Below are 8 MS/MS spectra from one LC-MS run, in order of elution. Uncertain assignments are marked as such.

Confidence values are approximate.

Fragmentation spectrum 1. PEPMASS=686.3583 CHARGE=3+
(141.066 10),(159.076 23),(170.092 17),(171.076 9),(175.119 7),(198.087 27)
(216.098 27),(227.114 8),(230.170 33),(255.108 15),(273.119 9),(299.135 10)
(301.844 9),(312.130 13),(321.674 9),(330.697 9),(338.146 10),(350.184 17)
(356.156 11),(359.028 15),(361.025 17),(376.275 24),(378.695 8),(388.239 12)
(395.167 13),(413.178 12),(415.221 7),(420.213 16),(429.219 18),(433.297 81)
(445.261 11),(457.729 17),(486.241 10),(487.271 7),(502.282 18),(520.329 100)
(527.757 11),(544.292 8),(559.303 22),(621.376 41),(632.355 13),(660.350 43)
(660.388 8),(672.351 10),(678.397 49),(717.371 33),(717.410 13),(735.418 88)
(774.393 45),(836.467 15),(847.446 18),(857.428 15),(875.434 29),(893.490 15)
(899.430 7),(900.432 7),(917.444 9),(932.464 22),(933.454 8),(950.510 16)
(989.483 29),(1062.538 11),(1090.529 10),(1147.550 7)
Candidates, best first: {"(tmt)-GEAGQQGVAGAPGSAGQTGAR via the M+1 peak": 0.60}
Explained peaks: y_1 at 175.119, whole tag at 230.170, a_2 at 388.239, b_3 at 487.271, b_4 at 544.292, b_5 at 672.351, b_7 at 857.428

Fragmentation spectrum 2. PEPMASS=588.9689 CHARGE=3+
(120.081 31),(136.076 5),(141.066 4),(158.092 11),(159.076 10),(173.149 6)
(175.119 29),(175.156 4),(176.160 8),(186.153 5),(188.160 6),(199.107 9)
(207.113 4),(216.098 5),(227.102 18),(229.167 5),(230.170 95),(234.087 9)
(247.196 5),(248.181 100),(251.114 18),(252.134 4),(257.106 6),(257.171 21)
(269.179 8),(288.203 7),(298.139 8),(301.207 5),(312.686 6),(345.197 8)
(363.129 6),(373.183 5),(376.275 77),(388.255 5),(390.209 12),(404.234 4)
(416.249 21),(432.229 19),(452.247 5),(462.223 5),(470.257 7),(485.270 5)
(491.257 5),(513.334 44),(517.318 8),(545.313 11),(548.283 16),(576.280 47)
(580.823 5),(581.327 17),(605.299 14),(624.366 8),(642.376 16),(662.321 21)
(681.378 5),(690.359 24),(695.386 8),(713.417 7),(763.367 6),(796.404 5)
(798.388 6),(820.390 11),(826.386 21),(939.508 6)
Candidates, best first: {"(tmt)-WC(cam)P(ox)HPEAEHK(tmt)": 0.50, "(tmt)-WC(cam)PH(ox)PEAEHK(tmt)": 0.25}
Explained peaks (best match): whole tag at 230.170, y_2^2+ at 257.171, internal-PEA at 298.139, y_3-18^2+ at 312.686, y_1 at 376.275, a_1 at 388.255, b_1 at 416.249, b_5^2+ at 462.223, y_6^2+ at 470.257, y_2 at 513.334, a_2 at 548.283, b_2 at 576.280, y_3-18 at 624.366, y_3 at 642.376, y_4 at 713.417, a_4 at 798.388, b_4 at 826.386, y_6 at 939.508

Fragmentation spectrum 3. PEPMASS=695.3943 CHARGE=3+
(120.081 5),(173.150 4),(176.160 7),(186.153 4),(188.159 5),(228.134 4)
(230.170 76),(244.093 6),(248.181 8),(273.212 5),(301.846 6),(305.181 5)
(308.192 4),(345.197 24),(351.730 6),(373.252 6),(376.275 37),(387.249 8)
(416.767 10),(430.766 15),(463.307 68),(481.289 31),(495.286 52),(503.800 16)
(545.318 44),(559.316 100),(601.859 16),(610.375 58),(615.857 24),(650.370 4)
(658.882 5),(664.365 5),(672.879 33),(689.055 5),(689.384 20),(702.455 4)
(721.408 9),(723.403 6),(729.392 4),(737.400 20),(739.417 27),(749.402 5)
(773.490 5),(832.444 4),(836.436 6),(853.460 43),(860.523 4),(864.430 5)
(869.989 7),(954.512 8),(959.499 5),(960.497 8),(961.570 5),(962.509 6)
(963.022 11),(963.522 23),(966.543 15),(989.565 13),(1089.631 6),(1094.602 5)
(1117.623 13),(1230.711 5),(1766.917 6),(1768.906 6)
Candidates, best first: {"(tmt)-DK(tmt)ASEQLNEFSK(tmt) via the M+1 peak": 0.99}
Explained peaks: Imm-F at 120.081, internal-LN at 228.134, whole tag at 230.170, internal-NE at 244.093, b_1 at 345.197, b_2^2+ at 351.730, y_1 at 376.275, b_3^2+ at 387.249, b_4^2+ at 430.766, y_2 at 463.307, b_5^2+ at 495.286, b_6^2+ at 559.316, y_3 at 610.375, b_7^2+ at 615.857, b_8-17^2+ at 664.365, b_8^2+ at 672.879, parent-18^3+ at 689.055, parent-17^3+ at 689.384, b_2 at 702.455, y_4-18 at 721.408, b_9^2+ at 737.400, y_4 at 739.417, b_3 at 773.490, y_5-17 at 836.436, y_5 at 853.460, b_4 at 860.523, y_11^2+ at 869.989, a_5 at 961.570, y_6 at 966.543, b_5 at 989.565, a_6 at 1089.631, y_7 at 1094.602, b_6 at 1117.623, b_7 at 1230.711

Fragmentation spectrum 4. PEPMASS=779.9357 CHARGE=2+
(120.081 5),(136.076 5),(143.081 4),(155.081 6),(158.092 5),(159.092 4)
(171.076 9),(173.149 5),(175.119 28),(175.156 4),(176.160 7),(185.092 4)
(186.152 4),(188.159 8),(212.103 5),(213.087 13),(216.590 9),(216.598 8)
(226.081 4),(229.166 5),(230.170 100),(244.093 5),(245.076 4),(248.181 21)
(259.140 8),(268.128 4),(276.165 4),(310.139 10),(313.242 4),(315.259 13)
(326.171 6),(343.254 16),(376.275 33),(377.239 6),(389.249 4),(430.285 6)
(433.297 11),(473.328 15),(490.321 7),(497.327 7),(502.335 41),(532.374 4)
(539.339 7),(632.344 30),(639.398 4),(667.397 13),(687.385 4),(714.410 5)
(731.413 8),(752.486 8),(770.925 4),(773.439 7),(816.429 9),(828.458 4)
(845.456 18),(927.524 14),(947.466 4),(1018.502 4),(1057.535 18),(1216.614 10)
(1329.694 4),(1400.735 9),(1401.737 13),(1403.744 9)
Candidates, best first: {"(tmt)-LSSDVNPDIITR": 0.99}
Explained peaks: y_1-17 at 158.092, y_1 at 175.119, whole tag at 230.170, y_2-17 at 259.140, y_2 at 276.165, a_1 at 315.259, internal-PDI at 326.171, b_1 at 343.254, y_3 at 389.249, b_2 at 430.285, y_4 at 502.335, b_4 at 632.344, y_6 at 714.410, b_5 at 731.413, parent-18^2+ at 770.925, y_7 at 828.458, b_6 at 845.456, y_8 at 927.524, b_8 at 1057.535, y_11 at 1216.614

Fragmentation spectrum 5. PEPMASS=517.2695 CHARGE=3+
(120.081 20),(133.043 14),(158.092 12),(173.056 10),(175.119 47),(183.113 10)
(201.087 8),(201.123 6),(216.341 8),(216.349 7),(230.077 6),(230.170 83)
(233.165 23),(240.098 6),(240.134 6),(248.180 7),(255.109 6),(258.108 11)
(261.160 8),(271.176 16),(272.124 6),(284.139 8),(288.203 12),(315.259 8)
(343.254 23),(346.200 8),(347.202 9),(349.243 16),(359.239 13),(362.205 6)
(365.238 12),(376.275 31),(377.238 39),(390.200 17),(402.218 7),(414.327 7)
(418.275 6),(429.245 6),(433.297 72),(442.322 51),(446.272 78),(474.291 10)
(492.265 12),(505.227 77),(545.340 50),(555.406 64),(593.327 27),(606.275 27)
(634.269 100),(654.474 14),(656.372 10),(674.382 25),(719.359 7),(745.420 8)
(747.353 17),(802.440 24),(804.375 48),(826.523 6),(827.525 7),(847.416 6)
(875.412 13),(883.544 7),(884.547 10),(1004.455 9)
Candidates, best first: {"(tmt)-C(cam)DELGAEVSALR via the M+1 peak": 0.99}
Explained peaks: Imm-C(cam) at 133.043, y_1-17 at 158.092, y_1 at 175.119, internal-AE at 201.087, whole tag at 230.170, internal-GAE-18 at 240.098, internal-GAE at 258.108, y_2-17 at 271.176, y_2 at 288.203, y_3 at 359.239, a_1 at 362.205, b_1 at 390.200, y_4-17 at 429.245, y_4 at 446.272, b_2 at 505.227, y_5 at 545.340, a_3 at 606.275, b_3 at 634.269, y_6-18 at 656.372, y_6 at 674.382, a_4 at 719.359, y_7 at 745.420, b_4 at 747.353, y_8 at 802.440, b_5 at 804.375, a_6 at 847.416, b_6 at 875.412, b_7 at 1004.455

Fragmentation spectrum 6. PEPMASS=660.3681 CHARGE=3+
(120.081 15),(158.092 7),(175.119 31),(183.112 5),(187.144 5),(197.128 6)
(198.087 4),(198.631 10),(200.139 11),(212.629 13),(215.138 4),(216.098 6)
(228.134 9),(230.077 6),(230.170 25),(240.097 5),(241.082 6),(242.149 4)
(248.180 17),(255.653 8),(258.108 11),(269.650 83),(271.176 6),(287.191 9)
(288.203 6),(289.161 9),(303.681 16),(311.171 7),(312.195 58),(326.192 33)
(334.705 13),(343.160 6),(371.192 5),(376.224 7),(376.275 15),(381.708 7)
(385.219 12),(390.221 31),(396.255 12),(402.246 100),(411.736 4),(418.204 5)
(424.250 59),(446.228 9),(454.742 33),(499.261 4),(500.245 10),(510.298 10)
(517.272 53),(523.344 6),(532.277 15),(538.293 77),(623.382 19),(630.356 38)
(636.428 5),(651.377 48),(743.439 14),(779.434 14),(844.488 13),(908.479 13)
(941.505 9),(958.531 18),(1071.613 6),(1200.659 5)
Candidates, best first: {"(tmt)-GHNIQELNTIIN(deam)NLR": 0.99}
Explained peaks: y_1-17 at 158.092, y_1 at 175.119, internal-TI-28 at 187.144, internal-TI-18 at 197.128, internal-NT-18 at 198.087, internal-NI-28 at 200.139, b_2^2+ at 212.629, internal-TI at 215.138, internal-NT at 216.098, internal-NI at 228.134, internal-N(deam)N at 230.077, whole tag at 230.170, internal-QE-18 at 240.097, internal-IQ at 242.149, internal-QE at 258.108, b_3^2+ at 269.650, y_2-17 at 271.176, b_1 at 287.191, y_2 at 288.203, b_4^2+ at 326.192, internal-IN(deam)N at 343.160, internal-IQE at 371.192, b_5-17^2+ at 381.708, y_3-17 at 385.219, b_5^2+ at 390.221, a_2 at 396.255, y_3 at 402.246, b_2 at 424.250, b_6-17^2+ at 446.228, b_6^2+ at 454.742, y_4-18 at 499.261, y_4-17 at 500.245, a_3 at 510.298, y_4 at 517.272, b_3 at 538.293, a_4 at 623.382, y_5 at 630.356, b_4 at 651.377, y_6 at 743.439, b_5 at 779.434, y_7 at 844.488, b_6 at 908.479, y_8-17 at 941.505, y_8 at 958.531, y_9 at 1071.613, y_10 at 1200.659

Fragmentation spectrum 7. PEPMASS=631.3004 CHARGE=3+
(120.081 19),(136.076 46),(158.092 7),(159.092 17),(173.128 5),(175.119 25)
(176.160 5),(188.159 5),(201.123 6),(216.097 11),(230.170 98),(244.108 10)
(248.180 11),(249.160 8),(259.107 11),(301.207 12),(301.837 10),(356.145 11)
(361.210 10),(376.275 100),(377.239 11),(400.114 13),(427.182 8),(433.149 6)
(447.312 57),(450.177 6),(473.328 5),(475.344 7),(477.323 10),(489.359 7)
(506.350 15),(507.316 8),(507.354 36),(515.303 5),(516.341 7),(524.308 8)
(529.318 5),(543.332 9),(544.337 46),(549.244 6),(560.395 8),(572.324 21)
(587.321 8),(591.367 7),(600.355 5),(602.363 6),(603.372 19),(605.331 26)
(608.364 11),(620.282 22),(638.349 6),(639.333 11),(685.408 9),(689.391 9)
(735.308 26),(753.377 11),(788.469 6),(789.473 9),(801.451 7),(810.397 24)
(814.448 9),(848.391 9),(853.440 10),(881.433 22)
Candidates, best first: {"(tmt)-FFNN(deam)GAYIDAVC(cam)DR": 0.80, "(tmt)-FFN(deam)NGAYIDAVC(cam)DR": 0.15}
Explained peaks (best match): Imm-F at 120.081, Imm-Y at 136.076, y_1-17 at 158.092, y_1 at 175.119, whole tag at 230.170, b_1 at 377.239, y_3-17 at 433.149, y_3 at 450.177, b_2 at 524.308, y_4 at 549.244, y_5 at 620.282, b_3 at 638.349, y_6 at 735.308, b_4 at 753.377, b_5 at 810.397, y_7 at 848.391, a_6 at 853.440, b_6 at 881.433

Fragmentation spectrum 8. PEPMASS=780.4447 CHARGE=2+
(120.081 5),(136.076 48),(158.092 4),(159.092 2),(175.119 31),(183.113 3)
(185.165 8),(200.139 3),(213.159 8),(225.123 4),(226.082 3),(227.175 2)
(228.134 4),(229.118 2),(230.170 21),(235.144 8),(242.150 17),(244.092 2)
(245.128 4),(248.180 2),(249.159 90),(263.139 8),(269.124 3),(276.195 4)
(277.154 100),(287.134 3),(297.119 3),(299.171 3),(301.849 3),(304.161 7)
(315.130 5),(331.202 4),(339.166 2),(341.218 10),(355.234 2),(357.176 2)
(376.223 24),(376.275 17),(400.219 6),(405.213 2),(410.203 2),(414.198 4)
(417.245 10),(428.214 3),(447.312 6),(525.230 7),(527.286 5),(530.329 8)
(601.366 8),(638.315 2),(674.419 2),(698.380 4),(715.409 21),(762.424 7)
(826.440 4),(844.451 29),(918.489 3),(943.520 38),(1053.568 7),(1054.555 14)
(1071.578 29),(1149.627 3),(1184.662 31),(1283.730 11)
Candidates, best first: {"LYVLQVENALLER": 0.99}
Explained peaks: Imm-Y at 136.076, y_1-17 at 158.092, y_1 at 175.119, internal-VL-28 at 185.165, internal-QV-28 at 200.139, internal-VL at 213.159, internal-EN-18 at 226.082, internal-LL at 227.175, internal-QV at 228.134, internal-VE at 229.118, internal-YV-28 at 235.144, internal-LQ at 242.150, internal-EN at 244.092, a_2 at 249.159, internal-YV at 263.139, b_2 at 277.154, y_2-17 at 287.134, internal-ENA-18 at 297.119, internal-NAL at 299.171, y_2 at 304.161, internal-ENA at 315.130, internal-QVE-18 at 339.166, internal-VLQ at 341.218, internal-QVE at 357.176, b_3 at 376.223, y_3-17 at 400.219, internal-VENA at 414.198, y_3 at 417.245, internal-ENAL at 428.214, y_9-18^2+ at 527.286, y_4 at 530.329, y_5 at 601.366, y_6-17 at 698.380, y_6 at 715.409, y_7-18 at 826.440, y_7 at 844.451, y_8 at 943.520, y_9-18 at 1053.568, y_9-17 at 1054.555, y_9 at 1071.578, y_10 at 1184.662, y_11 at 1283.730

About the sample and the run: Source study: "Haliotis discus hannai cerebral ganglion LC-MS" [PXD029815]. Sample from Haliotis discus hannai. The study asks why abalone movement behaviour differs between day and night. Cerebral ganglia of Haliotis discus hannai were collected at midnight (group D) and noon (group L) and compared by TMT quantitative proteomics; the labelled peptide mix was fractionated into 10 fractions, each run once. Recorded for this sample: run type: fraction series; material: cerebral ganglion; time of day: 00:00 (group D) and 12:00 (group L) mixed in TMT set. Proteolysis was carried out with trypsin. MS/MS on LTQ FT, fragmentation by HCD.